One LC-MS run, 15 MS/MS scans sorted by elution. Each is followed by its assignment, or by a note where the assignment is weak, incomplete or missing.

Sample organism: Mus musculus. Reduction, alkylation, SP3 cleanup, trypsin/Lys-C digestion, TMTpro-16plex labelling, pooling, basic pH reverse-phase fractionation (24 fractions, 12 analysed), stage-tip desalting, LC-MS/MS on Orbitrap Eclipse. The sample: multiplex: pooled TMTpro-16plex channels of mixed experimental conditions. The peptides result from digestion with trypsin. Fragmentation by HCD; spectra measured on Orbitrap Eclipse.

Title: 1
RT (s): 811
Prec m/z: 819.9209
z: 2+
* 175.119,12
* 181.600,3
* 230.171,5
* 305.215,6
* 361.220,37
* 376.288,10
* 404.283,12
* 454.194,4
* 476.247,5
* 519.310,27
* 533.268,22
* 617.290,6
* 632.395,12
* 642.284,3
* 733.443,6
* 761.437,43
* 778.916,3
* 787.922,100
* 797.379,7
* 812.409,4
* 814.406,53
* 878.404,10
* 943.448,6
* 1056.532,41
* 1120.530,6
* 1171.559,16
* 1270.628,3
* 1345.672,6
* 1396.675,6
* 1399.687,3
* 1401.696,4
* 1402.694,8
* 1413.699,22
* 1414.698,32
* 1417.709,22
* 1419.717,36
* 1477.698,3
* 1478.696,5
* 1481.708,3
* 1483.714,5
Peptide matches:
  [+304.2071]-VDLEP[+15.9949]GTMDSVR, 50%
  [+304.2071]-VDLEPGTM[+15.9949]DSVR, 50%
Assigned peaks, assuming the first:
| m/z | ion |
|---|---|
| 175.119 | y1 |
| 361.220 | y3 |
| 476.247 | y4 |
| 878.404 | y8 |
| 1120.530 | y10 |
| 404.283 | b1 |
| 519.310 | b2 |
| 632.395 | b3 |
| 761.437 | b4 |
| 376.288 | a1 |
| 733.443 | a4 |
| 305.215 | intact tag |

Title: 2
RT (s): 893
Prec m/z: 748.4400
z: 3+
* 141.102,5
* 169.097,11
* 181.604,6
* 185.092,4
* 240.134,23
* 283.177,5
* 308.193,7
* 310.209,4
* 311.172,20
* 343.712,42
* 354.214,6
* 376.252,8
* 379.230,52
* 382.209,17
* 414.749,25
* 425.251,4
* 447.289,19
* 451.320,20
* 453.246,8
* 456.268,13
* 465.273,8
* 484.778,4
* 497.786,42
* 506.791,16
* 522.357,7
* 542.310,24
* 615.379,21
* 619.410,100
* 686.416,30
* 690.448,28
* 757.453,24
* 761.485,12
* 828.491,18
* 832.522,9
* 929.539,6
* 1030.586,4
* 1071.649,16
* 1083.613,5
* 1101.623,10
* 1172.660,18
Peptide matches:
  [+304.2071]-AAPAAAATTAAPAAAAAPAK[+304.2071], 99%
Precursor mass error: +2.3 ppm | Species: Mus musculus | Stretches of unproven order: P3-A4, P12-A14
Assigned peaks:
| m/z | ion |
|---|---|
| 451.320 | y1 |
| 522.357 | y2 |
| 619.410 | y3 |
| 310.209 | y3²⁺ |
| 690.448 | y4 |
| 761.485 | y5 |
| 832.522 | y6 |
| 1071.649 | y9 |
| 376.252 | b1 |
| 447.289 | b2 |
| 615.379 | b4 |
| 686.416 | b5 |
| 757.453 | b6 |
| 828.491 | b7 |
| 929.539 | b8 |
| 1030.586 | b9 |
| 1101.623 | b10 |
| 1172.660 | b11 |
| 1083.613 | b10-H2O |
| 141.102 | int AP-CO |
| 169.097 | int AP |
| 240.134 | int APA |
| 311.172 | int APAA |
| 382.209 | int PAAAA |
| 453.246 | int PAAAAA |

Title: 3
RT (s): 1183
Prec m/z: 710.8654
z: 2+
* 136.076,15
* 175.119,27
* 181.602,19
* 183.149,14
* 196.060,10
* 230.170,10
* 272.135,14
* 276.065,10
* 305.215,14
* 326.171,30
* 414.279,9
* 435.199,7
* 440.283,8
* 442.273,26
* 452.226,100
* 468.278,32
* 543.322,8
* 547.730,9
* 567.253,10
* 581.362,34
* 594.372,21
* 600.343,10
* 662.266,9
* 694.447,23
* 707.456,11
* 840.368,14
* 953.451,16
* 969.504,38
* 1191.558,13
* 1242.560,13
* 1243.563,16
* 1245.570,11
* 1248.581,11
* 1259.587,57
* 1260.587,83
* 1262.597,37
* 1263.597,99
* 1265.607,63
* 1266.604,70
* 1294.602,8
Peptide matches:
  [+304.2071]-YLLC[+57.0215]DYNR, 99%
Precursor mass error: +1.5 ppm | Stretches of unproven order: Y6-N7
Assigned peaks:
| m/z | ion |
|---|---|
| 175.119 | y1 |
| 452.226 | y3 |
| 567.253 | y4 |
| 840.368 | y6 |
| 953.451 | y7 |
| 468.278 | b1 |
| 581.362 | b2 |
| 694.447 | b3 |
| 969.504 | b5 |
| 272.135 | y2-NH3 |
| 435.199 | y3-NH3 |
| 440.283 | a1 |
| 136.076 | imm Y |
| 305.215 | intact tag |

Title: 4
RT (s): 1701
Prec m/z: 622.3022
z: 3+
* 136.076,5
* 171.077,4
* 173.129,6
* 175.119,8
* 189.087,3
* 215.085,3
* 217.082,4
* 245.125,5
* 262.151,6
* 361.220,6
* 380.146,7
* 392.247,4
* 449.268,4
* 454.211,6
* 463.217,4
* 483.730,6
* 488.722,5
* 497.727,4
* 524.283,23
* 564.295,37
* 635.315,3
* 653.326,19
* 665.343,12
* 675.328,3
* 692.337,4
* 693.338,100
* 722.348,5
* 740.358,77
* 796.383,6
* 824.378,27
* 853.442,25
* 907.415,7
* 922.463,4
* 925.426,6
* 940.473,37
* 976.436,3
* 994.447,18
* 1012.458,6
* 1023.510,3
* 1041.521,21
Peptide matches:
  [+304.2071]-SGDEMTSLSEYVSR, 99%
Precursor mass error: +0.1 ppm | Species: Mus musculus | Stretches of unproven order: none
Assigned peaks:
| m/z | ion |
|---|---|
| 175.119 | y1 |
| 262.151 | y2 |
| 361.220 | y3 |
| 524.283 | y4 |
| 653.326 | y5 |
| 740.358 | y6 |
| 853.442 | y7 |
| 940.473 | y8 |
| 1041.521 | y9 |
| 392.247 | b1 |
| 449.268 | b2 |
| 564.295 | b3 |
| 693.338 | b4 |
| 824.378 | b5 |
| 925.426 | b6 |
| 1012.458 | b7 |
| 245.125 | y2-NH3 |
| 635.315 | y5-H2O |
| 722.348 | y6-H2O |
| 922.463 | y8-H2O |
| 1023.510 | y9-H2O |
| 675.328 | b4-H2O |
| 907.415 | b6-H2O |
| 994.447 | b7-H2O |
| 665.343 | a4 |
| 796.383 | a5 |
| 171.077 | int TS-H2O |
| 189.087 | int TS |
| 217.082 | int SE |
| 380.146 | int SEY |
| 136.076 | imm Y |

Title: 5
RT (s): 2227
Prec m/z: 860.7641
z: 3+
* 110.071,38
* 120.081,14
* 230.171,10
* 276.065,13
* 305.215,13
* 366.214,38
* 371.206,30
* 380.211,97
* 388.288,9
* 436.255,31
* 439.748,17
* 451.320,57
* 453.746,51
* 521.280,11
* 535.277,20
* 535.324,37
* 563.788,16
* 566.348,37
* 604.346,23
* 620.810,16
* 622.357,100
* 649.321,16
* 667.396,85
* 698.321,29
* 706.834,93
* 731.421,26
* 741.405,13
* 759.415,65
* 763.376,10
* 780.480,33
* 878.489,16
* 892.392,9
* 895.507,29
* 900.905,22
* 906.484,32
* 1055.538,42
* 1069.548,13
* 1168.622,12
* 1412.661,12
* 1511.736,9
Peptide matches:
  [+304.2071]-MVSHFYGNGDIC[+57.0215]DITDK[+304.2071], 99%
Precursor mass error: +2.3 ppm | Species: Mus musculus | Stretches of unproven order: none
Assigned peaks:
| m/z | ion |
|---|---|
| 451.320 | y1 |
| 566.348 | y2 |
| 667.396 | y3 |
| 780.480 | y4 |
| 895.507 | y5 |
| 1055.538 | y6 |
| 1168.622 | y7 |
| 1511.736 | y11 |
| 436.255 | b1 |
| 535.324 | b2 |
| 622.357 | b3 |
| 759.415 | b4 |
| 380.211 | b4²⁺ |
| 906.484 | b5 |
| 453.746 | b5²⁺ |
| 1069.548 | b6 |
| 535.277 | b6²⁺ |
| 563.788 | b7²⁺ |
| 620.810 | b8²⁺ |
| 649.321 | b9²⁺ |
| 1412.661 | b10 |
| 706.834 | b10²⁺ |
| 763.376 | b11²⁺ |
| 900.905 | b13²⁺ |
| 878.489 | y5-NH3 |
| 439.748 | y5-NH3²⁺ |
| 604.346 | b3-H2O |
| 741.405 | b4-H2O |
| 371.206 | b4-H2O²⁺ |
| 698.321 | b10-NH3²⁺ |
| 892.392 | b13-NH3²⁺ |
| 731.421 | a4 |
| 276.065 | int C[+57.0215]D |
| 110.071 | imm H |
| 120.081 | imm F |
| 305.215 | intact tag |

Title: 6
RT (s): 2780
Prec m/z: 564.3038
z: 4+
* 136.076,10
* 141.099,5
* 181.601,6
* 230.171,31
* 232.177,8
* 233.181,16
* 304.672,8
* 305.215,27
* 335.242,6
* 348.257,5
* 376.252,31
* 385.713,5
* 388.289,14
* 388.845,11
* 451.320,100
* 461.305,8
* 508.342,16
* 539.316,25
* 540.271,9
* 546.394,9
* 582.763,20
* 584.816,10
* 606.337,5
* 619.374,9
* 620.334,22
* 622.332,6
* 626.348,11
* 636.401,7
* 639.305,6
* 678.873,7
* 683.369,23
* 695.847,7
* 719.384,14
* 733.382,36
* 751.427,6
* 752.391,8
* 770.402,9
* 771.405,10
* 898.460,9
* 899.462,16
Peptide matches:
  [+304.2071]-AYSGSQIDILIDQGK[+304.2071], carrying a calcium ion in place of two protons (+37.947 Da) at an undetermined site, 90%
Species: Mus musculus
Assigned peaks:
| m/z | ion |
|---|---|
| 451.320 | y1 |
| 508.342 | y2 |
| 636.401 | y3 |
| 751.427 | y4 |
| 622.332 | y8²⁺ |
| 678.873 | y9²⁺ |
| 376.252 | b1 |
| 539.316 | b2 |
| 626.348 | b3 |
| 683.369 | b4 |
| 770.402 | b5 |
| 898.460 | b6 |
| 619.374 | y3-NH3 |
| 752.391 | b5-H2O |
| 348.257 | a1 |
| 136.076 | imm Y |
| 305.215 | intact tag |

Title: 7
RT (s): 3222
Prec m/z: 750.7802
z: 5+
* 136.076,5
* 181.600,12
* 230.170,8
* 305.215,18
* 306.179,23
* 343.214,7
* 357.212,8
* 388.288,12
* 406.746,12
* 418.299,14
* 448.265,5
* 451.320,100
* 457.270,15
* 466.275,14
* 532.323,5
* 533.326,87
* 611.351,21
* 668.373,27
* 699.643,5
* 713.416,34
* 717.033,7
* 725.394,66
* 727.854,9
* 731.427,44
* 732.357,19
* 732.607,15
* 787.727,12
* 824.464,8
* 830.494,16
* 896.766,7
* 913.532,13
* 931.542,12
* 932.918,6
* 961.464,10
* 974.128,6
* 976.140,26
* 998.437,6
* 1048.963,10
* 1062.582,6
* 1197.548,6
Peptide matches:
  [+304.2071]-IDPTVTMMQVEEK[+304.2071]PDVTYSDVGGC[+57.0215]K[+304.2071] with a potassium ion in place of a proton (+37.956 Da); the site is not settled, 40%
Assigned peaks:
| m/z | ion |
|---|---|
| 451.320 | y1 |
| 611.351 | y2 |
| 306.179 | y2²⁺ |
| 668.373 | y3 |
| 725.394 | y4 |
| 824.464 | y5 |
| 896.766 | y18³⁺ |
| 974.128 | y20³⁺ |
| 418.299 | b1 |
| 533.326 | b2 |
| 731.427 | b4 |
| 830.494 | b5 |
| 931.542 | b6 |
| 1062.582 | b7 |
| 713.416 | b4-H2O |
| 913.532 | b6-H2O |
| 136.076 | imm Y |
| 305.215 | intact tag |

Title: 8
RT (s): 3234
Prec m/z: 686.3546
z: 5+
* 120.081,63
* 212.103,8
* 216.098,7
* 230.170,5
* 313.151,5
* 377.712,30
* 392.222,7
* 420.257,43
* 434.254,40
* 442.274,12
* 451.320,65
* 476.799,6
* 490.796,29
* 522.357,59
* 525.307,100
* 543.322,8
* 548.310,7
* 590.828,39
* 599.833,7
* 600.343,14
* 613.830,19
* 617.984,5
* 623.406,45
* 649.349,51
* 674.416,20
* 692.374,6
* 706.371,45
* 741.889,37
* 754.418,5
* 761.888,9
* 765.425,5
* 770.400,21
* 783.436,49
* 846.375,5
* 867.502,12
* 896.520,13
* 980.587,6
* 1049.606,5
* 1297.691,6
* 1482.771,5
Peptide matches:
  [+304.2071]-HTGPGILS[+27.9949]MANAGPNTNGSQFFIC[+57.0215]TAK[+304.2071], 90%
Precursor mass error: +1.6 ppm | Species: Mus musculus | Stretches of unproven order: P4-G5, P14-F22
Assigned peaks:
| m/z | ion |
|---|---|
| 451.320 | y1 |
| 522.357 | y2 |
| 623.406 | y3 |
| 783.436 | y4 |
| 392.222 | y4²⁺ |
| 896.520 | y5 |
| 442.274 | b1 |
| 543.322 | b2 |
| 600.343 | b3 |
| 754.418 | b5 |
| 377.712 | b5²⁺ |
| 867.502 | b6 |
| 434.254 | b6²⁺ |
| 980.587 | b7 |
| 490.796 | b7²⁺ |
| 548.310 | b8²⁺ |
| 613.830 | b9²⁺ |
| 1297.691 | b10 |
| 649.349 | b10²⁺ |
| 706.371 | b11²⁺ |
| 1482.771 | b12 |
| 741.889 | b12²⁺ |
| 770.400 | b13²⁺ |
| 765.425 | y4-H2O |
| 525.307 | b2-H2O |
| 761.888 | b13-NH3²⁺ |
| 212.103 | int PN |
| 216.098 | int NT |
| 313.151 | int PNT |
| 120.081 | imm F |

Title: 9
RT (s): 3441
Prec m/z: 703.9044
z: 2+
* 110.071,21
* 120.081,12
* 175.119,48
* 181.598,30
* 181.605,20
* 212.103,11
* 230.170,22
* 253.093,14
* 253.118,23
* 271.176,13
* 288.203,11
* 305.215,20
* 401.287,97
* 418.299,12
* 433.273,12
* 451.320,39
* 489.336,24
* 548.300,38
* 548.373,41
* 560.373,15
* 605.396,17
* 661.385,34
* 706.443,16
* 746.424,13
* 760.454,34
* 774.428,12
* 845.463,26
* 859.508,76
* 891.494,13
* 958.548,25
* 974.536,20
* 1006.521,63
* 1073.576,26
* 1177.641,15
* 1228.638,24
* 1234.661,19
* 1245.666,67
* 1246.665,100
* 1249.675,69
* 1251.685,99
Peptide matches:
  [+304.2071]-QDLVMDILR, 99%
Precursor mass error: +1.3 ppm | Species: Mus musculus | Stretches of unproven order: none
Assigned peaks:
| m/z | ion |
|---|---|
| 175.119 | y1 |
| 288.203 | y2 |
| 401.287 | y3 |
| 746.424 | y6 |
| 859.508 | y7 |
| 974.536 | y8 |
| 433.273 | b1 |
| 548.300 | b2 |
| 661.385 | b3 |
| 760.454 | b4 |
| 891.494 | b5 |
| 1006.521 | b6 |
| 271.176 | y2-NH3 |
| 305.215 | intact tag |

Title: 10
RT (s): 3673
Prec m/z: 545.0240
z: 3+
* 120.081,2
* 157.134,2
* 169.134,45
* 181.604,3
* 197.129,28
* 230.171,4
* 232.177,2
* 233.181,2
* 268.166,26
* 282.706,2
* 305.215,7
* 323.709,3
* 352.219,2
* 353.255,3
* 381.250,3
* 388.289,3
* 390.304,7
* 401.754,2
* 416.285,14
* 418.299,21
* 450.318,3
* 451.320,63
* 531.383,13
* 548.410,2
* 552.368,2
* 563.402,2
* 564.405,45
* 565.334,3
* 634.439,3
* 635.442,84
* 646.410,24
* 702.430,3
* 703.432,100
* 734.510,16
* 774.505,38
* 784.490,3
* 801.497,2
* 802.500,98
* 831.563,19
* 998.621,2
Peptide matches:
  [+304.2071]-LLDGVPVALK[+304.2071], 99%
Precursor mass error: +1.9 ppm | Stretches of unproven order: none
Assigned peaks:
| m/z | ion |
|---|---|
| 451.320 | y1 |
| 564.405 | y2 |
| 282.706 | y2²⁺ |
| 635.442 | y3 |
| 734.510 | y4 |
| 831.563 | y5 |
| 416.285 | y5²⁺ |
| 418.299 | b1 |
| 531.383 | b2 |
| 646.410 | b3 |
| 703.432 | b4 |
| 802.500 | b5 |
| 998.621 | b7 |
| 784.490 | b5-H2O |
| 390.304 | a1 |
| 774.505 | a5 |
| 169.134 | int VP-CO |
| 197.129 | int VP |
| 268.166 | int PVA |
| 381.250 | int PVAL |
| 305.215 | intact tag |

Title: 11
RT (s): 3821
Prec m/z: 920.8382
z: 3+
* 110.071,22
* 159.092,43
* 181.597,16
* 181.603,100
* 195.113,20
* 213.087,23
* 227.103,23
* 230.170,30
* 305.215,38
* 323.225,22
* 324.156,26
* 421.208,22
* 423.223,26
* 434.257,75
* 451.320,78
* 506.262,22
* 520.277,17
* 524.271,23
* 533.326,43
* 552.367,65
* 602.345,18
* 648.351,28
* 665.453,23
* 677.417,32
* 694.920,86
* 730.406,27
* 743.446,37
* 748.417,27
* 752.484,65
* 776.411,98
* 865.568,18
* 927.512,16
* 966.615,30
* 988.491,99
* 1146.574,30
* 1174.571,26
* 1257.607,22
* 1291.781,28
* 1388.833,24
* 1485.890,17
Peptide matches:
  [+304.2071]-EVS[+27.9949]QPDWTPPPEVTLSLTK[+304.2071], 60%
Assigned peaks:
| m/z | ion |
|---|---|
| 451.320 | y1 |
| 552.367 | y2 |
| 665.453 | y3 |
| 752.484 | y4 |
| 865.568 | y5 |
| 966.615 | y6 |
| 1291.781 | y9 |
| 1388.833 | y10 |
| 694.920 | y10²⁺ |
| 1485.890 | y11 |
| 743.446 | y11²⁺ |
| 434.257 | b1 |
| 533.326 | b2 |
| 648.351 | b3 |
| 776.411 | b4 |
| 988.491 | b6 |
| 1174.571 | b7 |
| 1257.607 | b8-H2O |
| 748.417 | a4 |
| 1146.574 | a7 |
| 195.113 | int PP |
| 213.087 | int PD |
| 227.103 | int PE |
| 324.156 | int PPE |
| 421.208 | int PPPE |
| 423.223 | int PPEV |
| 520.277 | int PPPEV |
| 524.271 | int PPEVT |
| 159.092 | imm W |
| 305.215 | intact tag |

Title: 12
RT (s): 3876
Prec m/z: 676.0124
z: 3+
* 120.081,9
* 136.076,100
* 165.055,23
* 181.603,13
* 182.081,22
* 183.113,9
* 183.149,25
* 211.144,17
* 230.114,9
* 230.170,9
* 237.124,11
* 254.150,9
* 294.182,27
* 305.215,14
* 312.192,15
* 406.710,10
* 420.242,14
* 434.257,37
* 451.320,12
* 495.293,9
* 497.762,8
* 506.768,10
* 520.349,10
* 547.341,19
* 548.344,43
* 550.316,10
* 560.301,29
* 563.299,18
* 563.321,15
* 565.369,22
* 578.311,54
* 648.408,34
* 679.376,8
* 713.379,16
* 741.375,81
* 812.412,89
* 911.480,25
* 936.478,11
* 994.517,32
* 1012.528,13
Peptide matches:
  [+304.2071]-DGTYAVTYVPLTAGMY, 90%
Precursor mass error: +3.2 ppm | Species: Mus musculus | Stretches of unproven order: G2-T3, Y8-M15
Assigned peaks:
| m/z | ion |
|---|---|
| 182.081 | y1 |
| 420.242 | b1 |
| 578.311 | b3 |
| 741.375 | b4 |
| 812.412 | b5 |
| 911.480 | b6 |
| 1012.528 | b7 |
| 560.301 | b3-H2O |
| 994.517 | b7-H2O |
| 550.316 | a3 |
| 713.379 | a4 |
| 183.149 | int PL-CO |
| 211.144 | int PL |
| 230.114 | int TAG |
| 294.182 | int PLT-H2O |
| 312.192 | int PLT |
| 136.076 | imm Y |
| 305.215 | intact tag |

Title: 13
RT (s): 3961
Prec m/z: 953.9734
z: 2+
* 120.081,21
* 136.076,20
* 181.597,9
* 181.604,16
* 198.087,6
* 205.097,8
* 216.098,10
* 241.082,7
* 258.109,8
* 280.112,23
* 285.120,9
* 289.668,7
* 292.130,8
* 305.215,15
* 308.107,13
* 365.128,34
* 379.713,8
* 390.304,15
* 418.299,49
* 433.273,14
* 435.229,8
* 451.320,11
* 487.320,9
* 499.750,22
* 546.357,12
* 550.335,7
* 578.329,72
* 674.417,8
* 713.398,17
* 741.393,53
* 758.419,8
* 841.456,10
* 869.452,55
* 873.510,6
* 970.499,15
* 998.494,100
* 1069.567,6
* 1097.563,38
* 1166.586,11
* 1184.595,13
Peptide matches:
  [+304.2071]-IC[+57.0215]YQEVSQC[+57.0215]FGVL, 99%
Precursor mass error: +1.7 ppm | Species: Mus musculus | Stretches of unproven order: Q8-L13
Assigned peaks:
| m/z | ion |
|---|---|
| 418.299 | b1 |
| 578.329 | b2 |
| 741.393 | b3 |
| 869.452 | b4 |
| 998.494 | b5 |
| 1097.563 | b6 |
| 1184.595 | b7 |
| 1166.586 | b7-H2O |
| 390.304 | a1 |
| 550.335 | a2 |
| 713.398 | a3 |
| 841.456 | a4 |
| 970.499 | a5 |
| 1069.567 | a6 |
| 198.087 | int SQ-H2O |
| 205.097 | int FG |
| 216.098 | int SQ |
| 258.109 | int QE |
| 280.112 | int C[+57.0215]F-CO |
| 292.130 | int YQ |
| 308.107 | int C[+57.0215]F |
| 365.128 | int C[+57.0215]FG |
| 120.081 | imm F |
| 136.076 | imm Y |
| 305.215 | intact tag |

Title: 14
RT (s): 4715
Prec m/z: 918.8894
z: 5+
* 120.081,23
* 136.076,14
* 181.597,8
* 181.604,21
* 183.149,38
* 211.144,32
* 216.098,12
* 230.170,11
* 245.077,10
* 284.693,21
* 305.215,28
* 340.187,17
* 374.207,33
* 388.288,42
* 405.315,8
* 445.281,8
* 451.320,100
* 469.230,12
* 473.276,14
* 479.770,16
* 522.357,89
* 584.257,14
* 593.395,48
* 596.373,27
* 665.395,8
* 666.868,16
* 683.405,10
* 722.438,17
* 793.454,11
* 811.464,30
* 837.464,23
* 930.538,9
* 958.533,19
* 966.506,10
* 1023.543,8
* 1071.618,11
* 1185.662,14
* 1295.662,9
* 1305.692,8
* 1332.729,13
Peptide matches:
  K[+304.2071]YSQFINFPIYVWSSK[+304.2071]TETVEEPLEEDEAAK[+304.2071], 65%
  [+304.2071]-KYSQFINFPIYVWSSK[+304.2071]TETVEEPLEEDEAAK[+304.2071], 25%
Species: Mus musculus
Assigned peaks, assuming the first:
| m/z | ion |
|---|---|
| 451.320 | y1 |
| 522.357 | y2 |
| 593.395 | y3 |
| 722.438 | y4 |
| 837.464 | y5 |
| 966.506 | y6 |
| 1305.692 | y9 |
| 596.373 | b2 |
| 683.405 | b3 |
| 811.464 | b4 |
| 958.533 | b5 |
| 479.770 | b5²⁺ |
| 1071.618 | b6 |
| 1185.662 | b7 |
| 1332.729 | b8 |
| 666.868 | b8²⁺ |
| 665.395 | b3-H2O |
| 793.454 | b4-H2O |
| 405.315 | a1 |
| 930.538 | a5 |
| 183.149 | int PI-CO |
| 211.144 | int PI |
| 216.098 | int SQ |
| 245.077 | int ED |
| 340.187 | int EPL |
| 374.207 | int PIY |
| 469.230 | int EEPL |
| 473.276 | int PIYV |
| 584.257 | int PLEED |
| 120.081 | imm F |
| 136.076 | imm Y |
| 305.215 | intact tag |

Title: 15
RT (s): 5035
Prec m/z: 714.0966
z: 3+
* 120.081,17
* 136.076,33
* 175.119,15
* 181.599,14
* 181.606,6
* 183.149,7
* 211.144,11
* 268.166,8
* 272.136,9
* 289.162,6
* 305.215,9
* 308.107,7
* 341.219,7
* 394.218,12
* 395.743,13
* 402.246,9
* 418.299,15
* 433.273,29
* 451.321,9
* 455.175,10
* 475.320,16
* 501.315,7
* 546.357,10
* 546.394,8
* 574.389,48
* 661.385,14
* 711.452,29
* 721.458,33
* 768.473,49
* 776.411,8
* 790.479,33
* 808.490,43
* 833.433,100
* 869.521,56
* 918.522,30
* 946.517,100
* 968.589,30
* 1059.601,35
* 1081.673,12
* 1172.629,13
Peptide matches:
  [+304.2071]-QLDS[+27.9949]GLLLVTGPLVINR, 90%
Precursor mass error: +4.3 ppm | Species: Mus musculus | Stretches of unproven order: P12-L13
Assigned peaks:
| m/z | ion |
|---|---|
| 175.119 | y1 |
| 289.162 | y2 |
| 402.246 | y3 |
| 501.315 | y4 |
| 711.452 | y6 |
| 768.473 | y7 |
| 869.521 | y8 |
| 968.589 | y9 |
| 1081.673 | y10 |
| 433.273 | b1 |
| 546.357 | b2 |
| 661.385 | b3 |
| 776.411 | b4 |
| 833.433 | b5 |
| 946.517 | b6 |
| 1059.601 | b7 |
| 272.136 | y2-NH3 |
| 918.522 | a6 |
| 183.149 | int PL-CO |
| 211.144 | int PL |
| 268.166 | int GPL |
| 305.215 | intact tag |